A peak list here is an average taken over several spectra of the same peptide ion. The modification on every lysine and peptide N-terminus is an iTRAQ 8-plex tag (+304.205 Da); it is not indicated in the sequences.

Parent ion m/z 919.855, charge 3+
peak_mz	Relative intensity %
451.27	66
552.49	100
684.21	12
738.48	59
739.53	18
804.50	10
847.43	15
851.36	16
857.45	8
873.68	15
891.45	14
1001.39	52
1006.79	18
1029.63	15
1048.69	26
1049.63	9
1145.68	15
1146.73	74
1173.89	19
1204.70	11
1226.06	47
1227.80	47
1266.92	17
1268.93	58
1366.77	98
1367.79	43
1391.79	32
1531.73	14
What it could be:
1. LQDSVTVVGYPLGGDTISVTK (fairly high)
Mods: only the fixed ones | Elemental formula: C109[13C]14H205N29[15N]2O39 | Bonds covered: 7 of 20 | Protein: Protease Do-like 2, chloroplastic (DEGP2, O82261) | Stretches of unproven order: L1-V5, T6-V8, G9-Y10, P11-T16, S18-V19
Assigned peaks: y1 (451.27), y2 (552.49), b10++ (684.21), y4 (738.48), y4 isotope (739.53), b5 (847.43), y5 (851.36), b17-H2O++ (1001.39), b7-H2O (1029.63), b8 (1146.73), b10 (1366.77), b10 isotope (1367.79), y11 (1391.79)

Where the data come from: This sample is of Arabidopsis thaliana origin. The technique used to fragment the peptides was CID. Expect fragment mass errors of up to 0.5 m/z.